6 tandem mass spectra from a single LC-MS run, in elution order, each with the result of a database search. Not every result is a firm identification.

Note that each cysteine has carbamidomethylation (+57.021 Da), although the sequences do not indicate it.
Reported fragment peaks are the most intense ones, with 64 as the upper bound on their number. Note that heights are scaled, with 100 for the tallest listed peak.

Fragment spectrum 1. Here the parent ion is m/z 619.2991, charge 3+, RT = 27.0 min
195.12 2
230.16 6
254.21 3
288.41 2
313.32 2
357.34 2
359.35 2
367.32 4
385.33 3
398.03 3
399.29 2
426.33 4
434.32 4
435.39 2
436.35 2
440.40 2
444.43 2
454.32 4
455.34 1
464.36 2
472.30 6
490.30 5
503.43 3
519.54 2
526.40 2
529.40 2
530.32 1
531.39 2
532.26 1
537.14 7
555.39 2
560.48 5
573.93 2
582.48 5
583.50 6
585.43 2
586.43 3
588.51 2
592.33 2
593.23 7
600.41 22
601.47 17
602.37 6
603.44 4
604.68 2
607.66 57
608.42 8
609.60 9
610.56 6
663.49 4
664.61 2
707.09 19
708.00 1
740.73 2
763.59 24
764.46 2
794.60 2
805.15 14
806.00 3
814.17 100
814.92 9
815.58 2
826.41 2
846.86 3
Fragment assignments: 230.16 = b_2; 426.33 = b_4-H2O; 531.39 = b_5; 607.66 = b_13-H2O++; 663.49 = y_13++; 707.09 = y_14++; 763.59 = y_15++; 794.60 = y_7; 805.15 = y_16-H2O++; 814.17 = y_16++
Interpretation: TQTISNSGSAN(deam)GIHQPDK
How sure: toss-up, 60%
Other contenders: TQTISN(deam)SGSANGIHQPDK (long shot, 20%)

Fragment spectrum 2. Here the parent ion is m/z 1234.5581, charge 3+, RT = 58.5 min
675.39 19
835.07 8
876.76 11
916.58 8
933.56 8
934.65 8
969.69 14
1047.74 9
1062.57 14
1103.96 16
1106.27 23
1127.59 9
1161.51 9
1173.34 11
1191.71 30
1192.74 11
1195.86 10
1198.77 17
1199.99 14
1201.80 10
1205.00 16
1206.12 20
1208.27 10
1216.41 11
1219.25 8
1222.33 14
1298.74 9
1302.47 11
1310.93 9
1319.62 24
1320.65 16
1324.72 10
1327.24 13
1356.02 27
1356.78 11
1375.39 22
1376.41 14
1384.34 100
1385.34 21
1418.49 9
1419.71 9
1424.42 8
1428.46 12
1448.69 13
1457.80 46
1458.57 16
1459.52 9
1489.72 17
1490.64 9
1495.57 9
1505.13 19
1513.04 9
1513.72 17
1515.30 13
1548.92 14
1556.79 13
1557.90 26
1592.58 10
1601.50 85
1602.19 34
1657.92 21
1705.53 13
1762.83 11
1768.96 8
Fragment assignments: 675.39 = y_7; 933.56 = y_9 or b_9; 969.69 = b_20++; 1047.74 = b_11; 1062.57 = y_10; 1103.96 = y_21++; 1106.27 = b_23++; 1205.00 = y_23++; 1298.74 = y_25++; 1319.62 = y_12; 1320.65 = y_12 13C; 1327.24 = y_26++; 1356.02 = y_27++; 1384.34 = y_28++ or b_28++; 1418.49 = y_13; 1448.69 = b_29++ or y_29-H2O++; 1457.80 = y_29++; 1489.72 = y_14; 1490.64 = y_14 13C; 1556.79 = b_31++; 1557.90 = y_31++; 1601.50 = y_32++; 1657.92 = y_33++; 1705.53 = b_34++; 1762.83 = y_17
Interpretation: LGNTISSLFGGGTSSDAKEN(deam)GTDAVQEEEESPAEGSK as its M+2 isotope
How sure: very likely, 85%
Other contenders: n/a
Matched intensity: 53%
Taxon: Mus musculus
Order not fixed by the main ion series: L1-T4, S7-L8, F9-G10, T13-S14, S15-D16, A17-N20, G21-D23, Q26-E27, P32-E34, G35-K37

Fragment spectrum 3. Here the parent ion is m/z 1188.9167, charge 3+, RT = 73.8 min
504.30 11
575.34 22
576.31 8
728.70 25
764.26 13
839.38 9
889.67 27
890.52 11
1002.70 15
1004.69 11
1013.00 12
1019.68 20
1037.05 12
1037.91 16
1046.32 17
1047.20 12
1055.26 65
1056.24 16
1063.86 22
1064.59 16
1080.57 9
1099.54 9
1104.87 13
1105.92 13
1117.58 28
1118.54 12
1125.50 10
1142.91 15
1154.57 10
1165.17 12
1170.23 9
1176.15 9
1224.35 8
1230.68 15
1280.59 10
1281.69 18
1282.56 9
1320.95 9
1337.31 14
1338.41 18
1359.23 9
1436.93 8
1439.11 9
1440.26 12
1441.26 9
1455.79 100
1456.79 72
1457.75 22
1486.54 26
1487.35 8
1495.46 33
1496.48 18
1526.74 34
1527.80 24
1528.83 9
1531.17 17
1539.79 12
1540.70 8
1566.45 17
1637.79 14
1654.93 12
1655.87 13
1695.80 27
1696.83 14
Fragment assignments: 504.30 = y_6; 575.34 = y_7; 576.31 = y_7 13C; 1002.70 = y_11; 1013.00 = y_21++; 1019.68 = b_19++; 1055.26 = b_20++; 1080.57 = b_9; 1099.54 = y_12-H2O or y_23++; 1117.58 = y_12; 1118.54 = y_12 13C; 1142.91 = y_24++; 1224.35 = b_23++; 1230.68 = y_13; 1280.59 = b_11; 1281.69 = b_24++; 1338.41 = b_25++; 1436.93 = b_27-H2O++; 1455.79 = y_15; 1456.79 = y_15 13C; 1495.46 = b_28++; 1526.74 = y_16; 1527.80 = y_16 13C; 1539.79 = b_14; 1540.70 = b_14 13C; 1566.45 = b_30++; 1654.93 = y_17; 1655.87 = y_17 13C; 1695.80 = b_16; 1696.83 = b_16 13C
Interpretation: YAGEFEHVFEASTAGVTLQAPQLDINTVAAGGGSR as its M+1 isotope
How sure: toss-up, 60%
Other contenders: YAGEFEHVFEASTAGVTLQAPQ(deam)LDINTVAAGGGSR (long shot, 20%)

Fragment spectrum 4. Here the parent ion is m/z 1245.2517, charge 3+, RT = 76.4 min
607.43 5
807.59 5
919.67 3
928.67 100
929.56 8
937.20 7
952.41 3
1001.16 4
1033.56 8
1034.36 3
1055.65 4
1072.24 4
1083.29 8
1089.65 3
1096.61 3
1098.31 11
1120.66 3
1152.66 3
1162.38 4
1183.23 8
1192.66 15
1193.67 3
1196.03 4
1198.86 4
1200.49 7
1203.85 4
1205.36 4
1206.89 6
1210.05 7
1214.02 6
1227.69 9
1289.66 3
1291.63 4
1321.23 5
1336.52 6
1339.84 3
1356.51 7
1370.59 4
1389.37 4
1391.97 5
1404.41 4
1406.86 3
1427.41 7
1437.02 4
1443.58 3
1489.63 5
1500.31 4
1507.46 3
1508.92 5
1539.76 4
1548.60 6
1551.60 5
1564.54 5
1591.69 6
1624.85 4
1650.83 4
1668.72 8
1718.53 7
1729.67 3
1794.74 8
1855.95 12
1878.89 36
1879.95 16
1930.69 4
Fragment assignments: 607.43 = y_5; 928.67 = y_16++; 952.41 = b_10; 1098.31 = y_19++; 1152.66 = b_12; 1291.63 = y_22++; 1668.72 = b_16; 1718.53 = y_31++; 1855.95 = y_16; 1878.89 = b_18; 1879.95 = b_18 13C
Interpretation: QVAPLEN(deam)GAAAEEEEEPIPPMSSYCLLAESPYIK
How sure: likely, 75%
Other contenders: Q(deam)VAPLENGAAAEEEEEPIPPMSSYCLLAESPYIK (long shot, 5%)

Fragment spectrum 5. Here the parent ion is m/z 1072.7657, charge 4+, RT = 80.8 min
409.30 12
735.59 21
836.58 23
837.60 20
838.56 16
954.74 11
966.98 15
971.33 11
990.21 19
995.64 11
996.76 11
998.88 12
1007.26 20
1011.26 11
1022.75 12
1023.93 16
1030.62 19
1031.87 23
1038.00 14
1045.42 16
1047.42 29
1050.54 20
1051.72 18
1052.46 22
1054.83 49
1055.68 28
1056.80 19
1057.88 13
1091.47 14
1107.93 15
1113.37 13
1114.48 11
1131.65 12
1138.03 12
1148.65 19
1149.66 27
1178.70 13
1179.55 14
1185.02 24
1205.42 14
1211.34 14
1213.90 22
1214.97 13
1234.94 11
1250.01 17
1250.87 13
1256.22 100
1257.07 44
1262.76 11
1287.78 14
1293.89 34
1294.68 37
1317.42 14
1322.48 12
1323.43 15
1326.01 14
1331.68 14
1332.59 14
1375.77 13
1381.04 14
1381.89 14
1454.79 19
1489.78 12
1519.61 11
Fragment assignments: 409.30 = y_3; 735.59 = y_6; 836.58 = y_7; 1007.26 = b_20++; 1050.54 = y_9; 1054.83 = b_21-H2O++ or b_11; 1138.03 = y_20++; 1178.70 = b_23++; 1179.55 = y_10; 1205.42 = b_24-H2O++; 1293.89 = b_25++ or b_37+++; 1381.89 = y_24++; 1454.79 = b_15 or b_28++; 1519.61 = b_29++
Interpretation: EGSTVGVTVSHSSLLAQCQALTQ(deam)ACGYTEAETLTNVLDFK as its M+1 isotope
How sure: long shot, 30%
Other contenders: EGSTVGVTVSHSSLLAQCQ(deam)ALTQACGYTEAETLTNVLDFK as its M+1 isotope (long shot, 25%); EGSTVGVTVSHSSLLAQ(deam)CQALTQACGYTEAETLTNVLDFK as its M+1 isotope (long shot, 20%); EGSTVGVTVSHSSLLAQCQALTQACGYTEAETLTNVLDFK as its M+2 isotope (long shot, 10%)
Taxon: Mus musculus

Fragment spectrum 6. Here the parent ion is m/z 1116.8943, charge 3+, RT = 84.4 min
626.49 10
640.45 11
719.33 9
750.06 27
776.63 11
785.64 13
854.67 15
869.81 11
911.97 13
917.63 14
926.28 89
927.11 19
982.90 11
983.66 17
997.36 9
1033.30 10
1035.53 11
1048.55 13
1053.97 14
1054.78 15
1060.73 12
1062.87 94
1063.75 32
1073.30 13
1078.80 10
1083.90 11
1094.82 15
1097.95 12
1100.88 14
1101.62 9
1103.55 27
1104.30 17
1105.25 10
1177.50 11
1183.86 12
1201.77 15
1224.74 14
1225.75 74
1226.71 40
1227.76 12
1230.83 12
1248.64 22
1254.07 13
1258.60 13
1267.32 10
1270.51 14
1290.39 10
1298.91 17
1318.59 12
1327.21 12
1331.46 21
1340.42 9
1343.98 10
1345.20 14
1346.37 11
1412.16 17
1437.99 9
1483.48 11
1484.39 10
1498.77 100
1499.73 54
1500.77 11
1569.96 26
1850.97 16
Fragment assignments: 640.45 = y_5; 750.06 = y_13++; 785.64 = y_14++; 854.67 = y_7; 926.28 = b_18++; 983.66 = y_8; 1035.53 = b_29+++; 1062.87 = y_19++; 1073.30 = b_30+++; 1183.86 = b_23++; 1225.75 = b_12; 1226.71 = b_12 13C; 1298.91 = b_25++; 1412.16 = y_26++; 1437.99 = b_14; 1498.77 = y_13; 1499.73 = y_13 13C; 1569.96 = y_14; 1850.97 = b_18
Interpretation: VAEQVGIDKGDIPDLTQAPSSLMETLEQHLN
How sure: very likely, 90%
Other contenders: n/a
Matched intensity: 52%
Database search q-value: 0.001
Taxon: Mus musculus
Termini: one end was not made by the enzyme
Order not fixed by the main ion series: V1-V5, G6-I12, P13-D14, L15-Q17, P19-M23, E27-H29

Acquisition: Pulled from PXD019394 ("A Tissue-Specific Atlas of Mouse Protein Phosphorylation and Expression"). Species sampled: Mus musculus. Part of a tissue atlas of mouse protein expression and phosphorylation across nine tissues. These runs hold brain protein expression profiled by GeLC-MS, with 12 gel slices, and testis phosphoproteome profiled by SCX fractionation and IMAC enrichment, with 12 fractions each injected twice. Recorded for this sample: run type: fraction series; material: brain; extract: whole proteome, in-gel tryptic digest; fraction: 4. The enzyme used for digestion was trypsin. Instrument and fragmentation method: LTQ Orbitrap, CID. The fragment scans are low resolution (about ±0.5 m/z).